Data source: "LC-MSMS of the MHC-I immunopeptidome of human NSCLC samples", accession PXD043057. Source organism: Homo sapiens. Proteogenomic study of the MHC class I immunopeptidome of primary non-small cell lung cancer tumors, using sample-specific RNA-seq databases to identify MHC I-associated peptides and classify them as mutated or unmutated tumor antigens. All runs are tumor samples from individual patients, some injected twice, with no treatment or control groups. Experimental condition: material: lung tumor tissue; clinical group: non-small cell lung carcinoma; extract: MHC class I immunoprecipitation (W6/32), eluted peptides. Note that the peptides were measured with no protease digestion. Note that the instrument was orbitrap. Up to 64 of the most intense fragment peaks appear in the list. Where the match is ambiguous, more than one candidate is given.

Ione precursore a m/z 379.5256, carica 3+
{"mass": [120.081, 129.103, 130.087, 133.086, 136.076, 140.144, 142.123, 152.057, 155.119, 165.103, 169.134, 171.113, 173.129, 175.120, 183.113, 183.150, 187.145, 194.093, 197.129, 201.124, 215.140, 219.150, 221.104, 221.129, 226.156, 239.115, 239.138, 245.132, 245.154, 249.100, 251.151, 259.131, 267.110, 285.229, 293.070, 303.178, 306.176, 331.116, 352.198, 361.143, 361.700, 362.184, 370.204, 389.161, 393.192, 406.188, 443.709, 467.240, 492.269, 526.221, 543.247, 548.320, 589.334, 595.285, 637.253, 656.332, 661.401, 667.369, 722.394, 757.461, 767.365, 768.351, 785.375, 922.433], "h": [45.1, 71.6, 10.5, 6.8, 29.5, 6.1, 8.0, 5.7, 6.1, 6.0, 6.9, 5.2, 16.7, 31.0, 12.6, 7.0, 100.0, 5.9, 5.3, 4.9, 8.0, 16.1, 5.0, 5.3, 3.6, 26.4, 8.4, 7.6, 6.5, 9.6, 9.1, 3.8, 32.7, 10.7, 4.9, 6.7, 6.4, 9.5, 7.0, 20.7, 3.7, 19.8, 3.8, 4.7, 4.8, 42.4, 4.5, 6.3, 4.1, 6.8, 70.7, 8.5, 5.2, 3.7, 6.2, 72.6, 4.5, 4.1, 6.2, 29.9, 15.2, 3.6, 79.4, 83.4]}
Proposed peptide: TIHEIHCQR (confidence 99%)
PTMs: none
Molecular formula: C47H77N17O14S
Theoretical neutral mass: 1135.5557 Da
Mass error: -0.6 ppm
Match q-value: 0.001
Source protein: TRAF-type zinc finger domain-containing protein 1 (TRAFD1, O14545)
Position in protein: 26-34
Observed mass: 1135.555 Da
Residues the ladder does not order: T1-I2
Fragment annotation:
ion	m/z
y_1+	175.120
a_2+	187.145
b_2-H2O+	197.129
b_2+	215.140
internal HE-CO	239.115
internal HE-H2O	249.100
internal IH	251.151
internal HE	267.110
y_2+	303.178
b_3+	352.198
y_3-NH3+	389.161
y_6++	393.192
y_3+	406.188
y_4-NH3+	526.221
y_4+	543.247
y_5+	656.332
y_6-H2O+	767.365
y_6-NH3+	768.351
y_6+	785.375
y_7+	922.433